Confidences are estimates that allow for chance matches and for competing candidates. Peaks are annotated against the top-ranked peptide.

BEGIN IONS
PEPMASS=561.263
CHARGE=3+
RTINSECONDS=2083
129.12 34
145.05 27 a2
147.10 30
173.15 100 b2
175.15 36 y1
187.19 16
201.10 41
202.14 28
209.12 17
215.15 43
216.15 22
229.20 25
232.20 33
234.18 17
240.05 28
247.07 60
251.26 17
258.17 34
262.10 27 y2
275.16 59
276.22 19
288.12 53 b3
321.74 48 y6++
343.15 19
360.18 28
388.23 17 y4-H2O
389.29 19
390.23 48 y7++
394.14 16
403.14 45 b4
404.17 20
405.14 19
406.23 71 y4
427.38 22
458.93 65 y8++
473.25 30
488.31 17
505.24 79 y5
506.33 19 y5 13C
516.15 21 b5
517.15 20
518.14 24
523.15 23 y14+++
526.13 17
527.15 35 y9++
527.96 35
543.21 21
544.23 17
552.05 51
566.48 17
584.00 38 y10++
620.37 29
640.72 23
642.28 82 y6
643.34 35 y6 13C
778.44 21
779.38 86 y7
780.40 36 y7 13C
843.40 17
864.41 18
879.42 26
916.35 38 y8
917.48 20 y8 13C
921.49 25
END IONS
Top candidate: DGDDLLHHHHVSGSR
Confidence in the match: high, 99%
Other possibilities: n/a
Modifications: none | Bonds covered: 13 of 14 | From protein: Isoform C of Prelamin-A/C (LMNA, P02545-2) | Species: Homo sapiens | Measured neutral mass: 1680.767 Da | Cleavage: one end was not made by the enzyme | Order not fixed by the main ion series: S12-G13

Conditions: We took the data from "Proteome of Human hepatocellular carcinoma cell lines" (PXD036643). Taxonomy: Homo sapiens. Cells lysed in T-PER with sonication, FASP trypsin digestion, high-pH reversed-phase tip fractionation into six fractions; nanoLC C18 80-min gradient on Orbitrap Fusion Lumos, DDA with HCD and ion-trap MS2. Sample conditions: run type: fraction series; strain: HCCLM3; material: cultured cells; health: hepatocellular carcinoma; medium: DMEM with 10% fetal bovine serum; extract: whole-cell lysate tryptic peptides, high-pH reversed-phase fractionated; fraction: 1. The sample was digested using trypsin. Ions fragmented via HCD. Fragments were measured at unit resolution, so match them within 0.5 m/z.